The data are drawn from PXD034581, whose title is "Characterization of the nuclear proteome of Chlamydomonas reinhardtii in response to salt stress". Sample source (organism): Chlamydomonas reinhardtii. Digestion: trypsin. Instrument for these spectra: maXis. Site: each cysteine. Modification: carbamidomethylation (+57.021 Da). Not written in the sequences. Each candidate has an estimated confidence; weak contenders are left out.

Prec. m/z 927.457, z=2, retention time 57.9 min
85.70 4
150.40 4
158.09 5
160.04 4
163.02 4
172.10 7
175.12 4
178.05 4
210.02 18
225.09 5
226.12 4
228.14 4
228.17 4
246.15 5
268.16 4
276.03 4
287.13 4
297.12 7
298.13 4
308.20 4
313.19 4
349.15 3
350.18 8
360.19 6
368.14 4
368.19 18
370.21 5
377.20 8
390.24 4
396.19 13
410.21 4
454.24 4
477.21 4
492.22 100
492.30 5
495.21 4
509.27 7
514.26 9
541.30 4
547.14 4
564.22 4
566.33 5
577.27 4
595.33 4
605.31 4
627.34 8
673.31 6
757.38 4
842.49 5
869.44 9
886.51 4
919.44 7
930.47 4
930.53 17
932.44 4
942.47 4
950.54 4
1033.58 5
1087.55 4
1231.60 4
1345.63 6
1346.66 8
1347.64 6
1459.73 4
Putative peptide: [-17.0265]-QQGVINSGFAQNLHMAR (near certain, 99%)
Mods: cyclisation to pyroglutamate on the N-terminus; Molecular formula: C79H124N26O24S; Explained intensity: 27%; Cleavages seen: 11 of 16; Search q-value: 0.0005; Protein: C1q domain-containing protein (CHLRE_02g118750v5, A0A2K3E3H6); Residues the ladder does not order: Q1-G3, S7-G8, F9-A10, Q11-N12
Explained peaks:
- 158.09: y1-NH3
- 175.12: y1
- 246.15: y2
- 297.12: b3
- 368.19: a4
- 377.20: y3
- 396.19: b4
- 509.27: b5
- 514.26: y4
- 605.31: b6-H2O
- 627.34: y5
- 673.31: y12++
- 869.44: y7
- 1087.55: y9
- 1231.60: y11
- 1345.63: y12
- 1459.73: b14-H2O